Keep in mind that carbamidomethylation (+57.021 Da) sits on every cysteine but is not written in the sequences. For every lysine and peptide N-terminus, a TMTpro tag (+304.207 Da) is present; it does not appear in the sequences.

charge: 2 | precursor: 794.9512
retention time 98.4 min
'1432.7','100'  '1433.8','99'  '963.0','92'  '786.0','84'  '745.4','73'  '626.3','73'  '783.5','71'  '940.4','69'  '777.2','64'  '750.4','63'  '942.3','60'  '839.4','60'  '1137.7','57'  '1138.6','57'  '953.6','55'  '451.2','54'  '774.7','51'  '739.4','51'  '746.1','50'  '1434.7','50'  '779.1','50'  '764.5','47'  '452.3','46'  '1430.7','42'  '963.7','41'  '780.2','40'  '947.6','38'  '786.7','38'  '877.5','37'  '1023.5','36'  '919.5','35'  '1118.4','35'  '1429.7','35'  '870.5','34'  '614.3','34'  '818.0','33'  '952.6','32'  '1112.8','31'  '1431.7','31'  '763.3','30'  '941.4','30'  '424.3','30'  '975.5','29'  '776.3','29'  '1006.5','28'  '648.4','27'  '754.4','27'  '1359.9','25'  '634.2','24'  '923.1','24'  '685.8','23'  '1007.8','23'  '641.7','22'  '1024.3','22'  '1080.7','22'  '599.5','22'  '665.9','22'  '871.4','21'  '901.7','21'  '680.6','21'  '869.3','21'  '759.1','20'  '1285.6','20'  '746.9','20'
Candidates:
1. FGGPSPQYK: confident
Modified residues: only the fixed ones
Error: -1.7 ppm
Bond coverage: 6 of 8
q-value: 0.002
Neutral mass: 1587.888 Da
Annotation: a1 = 424.3, y1 = 451.2, y2 = 614.3, b5 = 750.4, parent-H2O²⁺ = 786.0, y4 = 839.4, b7 = 975.5, y6-NH3 = 1006.5, y6 = 1023.5, y6 iso1 = 1024.3, y7 = 1080.7, y8 = 1137.7

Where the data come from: Derived from Homo sapiens. Sample details: strain: HEK293A; material: cells; extract: streptavidin pulldown of biotinylated proteins; multiplexed conditions: Galphaq(Q209L)-TurboID, Galphaq(wild type)-TurboID, TurboID-CaaX control. Digestion: trypsin. Fragmentation: CID; instrument: Orbitrap Fusion. Fragment masses are of low resolution, good to about 0.5 m/z.